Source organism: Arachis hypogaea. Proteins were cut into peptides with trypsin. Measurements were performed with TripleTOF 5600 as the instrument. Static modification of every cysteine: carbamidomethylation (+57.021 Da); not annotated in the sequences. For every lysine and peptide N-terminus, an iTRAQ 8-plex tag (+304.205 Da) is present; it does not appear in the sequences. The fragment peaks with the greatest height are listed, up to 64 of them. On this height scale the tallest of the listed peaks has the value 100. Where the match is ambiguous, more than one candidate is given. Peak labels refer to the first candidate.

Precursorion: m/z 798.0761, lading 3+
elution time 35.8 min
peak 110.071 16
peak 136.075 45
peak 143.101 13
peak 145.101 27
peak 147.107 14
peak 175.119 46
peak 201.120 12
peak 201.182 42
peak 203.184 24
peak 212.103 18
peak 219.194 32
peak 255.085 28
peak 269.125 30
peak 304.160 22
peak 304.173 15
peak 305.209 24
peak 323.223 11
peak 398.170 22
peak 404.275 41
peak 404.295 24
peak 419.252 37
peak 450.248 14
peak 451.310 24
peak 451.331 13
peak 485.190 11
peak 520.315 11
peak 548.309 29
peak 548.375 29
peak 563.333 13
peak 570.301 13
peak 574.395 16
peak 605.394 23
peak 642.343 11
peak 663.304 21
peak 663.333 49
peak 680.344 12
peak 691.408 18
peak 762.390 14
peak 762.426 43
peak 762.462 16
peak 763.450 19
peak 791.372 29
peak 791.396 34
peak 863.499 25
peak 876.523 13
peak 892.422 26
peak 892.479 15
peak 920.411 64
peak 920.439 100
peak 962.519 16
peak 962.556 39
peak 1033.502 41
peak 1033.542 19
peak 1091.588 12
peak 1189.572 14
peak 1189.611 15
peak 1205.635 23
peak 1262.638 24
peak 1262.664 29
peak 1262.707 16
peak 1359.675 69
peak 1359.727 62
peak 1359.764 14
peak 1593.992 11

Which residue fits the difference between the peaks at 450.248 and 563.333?
The distance between the peaks is 113.085, which fits the residue mass of leucine or isoleucine (L/I), 113.084.

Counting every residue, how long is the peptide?
Residues: 19.

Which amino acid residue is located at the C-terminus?
R, arginine.

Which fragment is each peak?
[(175.119, "y1"), (450.248, "y3"), (563.333, "y4"), (762.426, "y6"), (962.556, "y8"), (1091.588, "y9"), (1205.635, "y11"), (1262.638, "y12"), (1359.727, "y13"), (680.344, "y13++"), (419.252, "b1"), (548.309, "b2"), (663.333, "b3"), (791.372, "b4"), (920.439, "b5"), (1033.502, "b6"), (212.103, "int(PGG)"), (269.125, "int(PGGG)"), (398.170, "int(PGGGE)")]

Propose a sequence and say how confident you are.
NEDQEIPGGGESIAQLFQR [99%]